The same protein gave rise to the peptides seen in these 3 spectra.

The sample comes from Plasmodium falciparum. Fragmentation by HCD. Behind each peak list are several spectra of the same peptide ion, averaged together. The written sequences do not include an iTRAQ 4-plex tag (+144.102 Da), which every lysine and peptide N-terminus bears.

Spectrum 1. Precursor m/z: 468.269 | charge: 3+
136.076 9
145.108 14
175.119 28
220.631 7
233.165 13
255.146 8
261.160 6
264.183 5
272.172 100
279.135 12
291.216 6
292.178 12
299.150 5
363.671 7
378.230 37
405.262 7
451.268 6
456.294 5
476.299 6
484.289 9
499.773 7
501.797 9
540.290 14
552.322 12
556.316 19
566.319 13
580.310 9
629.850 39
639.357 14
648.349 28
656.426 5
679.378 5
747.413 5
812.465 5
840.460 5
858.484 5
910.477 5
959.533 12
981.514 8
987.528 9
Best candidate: FLAGDVVREPR
Conf.: 99%
Could also be: none
Peak labels:
136.076 9 none
145.108 14 intact tag
175.119 28 y1
220.631 7 none
233.165 13 none
255.146 8 y2-NH3
261.160 6 none
264.183 5 a1
272.172 100 y2
279.135 12 none
291.216 6 none
292.178 12 b1
299.150 5 none
363.671 7 none
378.230 37 y6++
405.262 7 b2
451.268 6 none
456.294 5 none
476.299 6 b3
484.289 9 internal-VVRE
499.773 7 y9++
501.797 9 b8++
540.290 14 y4-NH3
552.322 12 none
556.316 19 y10++
566.319 13 b9++
580.310 9 none
629.850 39 none
639.357 14 y5-NH3
648.349 28 b5
656.426 5 none
679.378 5 none
747.413 5 b6
812.465 5 none
840.460 5 none
858.484 5 none
910.477 5 y8-NH3
959.533 12 none
981.514 8 y9-NH3
987.528 9 none

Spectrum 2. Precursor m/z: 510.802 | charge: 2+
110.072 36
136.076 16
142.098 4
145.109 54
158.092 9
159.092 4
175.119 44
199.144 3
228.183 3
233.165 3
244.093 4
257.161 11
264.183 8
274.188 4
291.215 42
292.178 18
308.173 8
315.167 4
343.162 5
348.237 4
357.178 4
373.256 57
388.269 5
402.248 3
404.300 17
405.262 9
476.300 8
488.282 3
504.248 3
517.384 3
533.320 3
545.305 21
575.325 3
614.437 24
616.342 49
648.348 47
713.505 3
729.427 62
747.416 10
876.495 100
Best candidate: FLAGDVVR
Conf.: 99%
Could also be: none
Peak labels:
110.072 36 none
136.076 16 none
142.098 4 none
145.109 54 intact tag
158.092 9 y1-NH3
159.092 4 none
175.119 44 y1
199.144 3 internal-VV
228.183 3 none
233.165 3 none
244.093 4 internal-AGD
257.161 11 y2-NH3
264.183 8 a1
274.188 4 y2
291.215 42 none
292.178 18 b1
308.173 8 none
315.167 4 none
343.162 5 internal-AGDV
348.237 4 none
357.178 4 internal-LAGD
373.256 57 y3
388.269 5 none
402.248 3 none
404.300 17 none
405.262 9 b2
476.300 8 b3
488.282 3 y4
504.248 3 none
517.384 3 none
533.320 3 b4
545.305 21 y5
575.325 3 none
614.437 24 none
616.342 49 y6
648.348 47 b5
713.505 3 none
729.427 62 y7
747.416 10 b6
876.495 100 none

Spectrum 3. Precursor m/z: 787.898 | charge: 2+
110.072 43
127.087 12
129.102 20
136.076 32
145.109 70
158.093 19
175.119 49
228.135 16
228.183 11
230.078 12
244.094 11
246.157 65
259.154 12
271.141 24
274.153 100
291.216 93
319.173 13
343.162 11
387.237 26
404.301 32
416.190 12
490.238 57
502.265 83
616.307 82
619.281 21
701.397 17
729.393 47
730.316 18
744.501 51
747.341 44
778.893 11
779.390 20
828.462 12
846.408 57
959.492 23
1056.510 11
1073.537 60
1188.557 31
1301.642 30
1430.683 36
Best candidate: ELDNLVQEGNGSR
Conf.: 99%
Could also be: none
Peak labels:
110.072 43 none
127.087 12 none
129.102 20 none
136.076 32 none
145.109 70 intact tag
158.093 19 y1-NH3
175.119 49 y1
228.135 16 internal-NL
228.183 11 none
230.078 12 internal-DN
244.094 11 none
246.157 65 a1
259.154 12 none
271.141 24 none
274.153 100 b1
291.216 93 none
319.173 13 y3
343.162 11 internal-LDN
387.237 26 b2
404.301 32 none
416.190 12 y4-NH3
490.238 57 y5
502.265 83 b3
616.307 82 b4
619.281 21 y6
701.397 17 a5
729.393 47 b5
730.316 18 y7-NH3
744.501 51 none
747.341 44 y7
778.893 11 prec-H2O++
779.390 20 prec-NH3++
828.462 12 b6
846.408 57 y8
959.492 23 y9
1056.510 11 y10-NH3
1073.537 60 y10
1188.557 31 y11
1301.642 30 y12
1430.683 36 none

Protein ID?
Chloroquine resistance transporter (CRT, Q8IBZ9).

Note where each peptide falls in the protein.
ELDNLVQEGNGSR (22-34), FLAGDVVR (364-371), FLAGDVVREPR (364-374).

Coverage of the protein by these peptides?
24/424 residues (6%).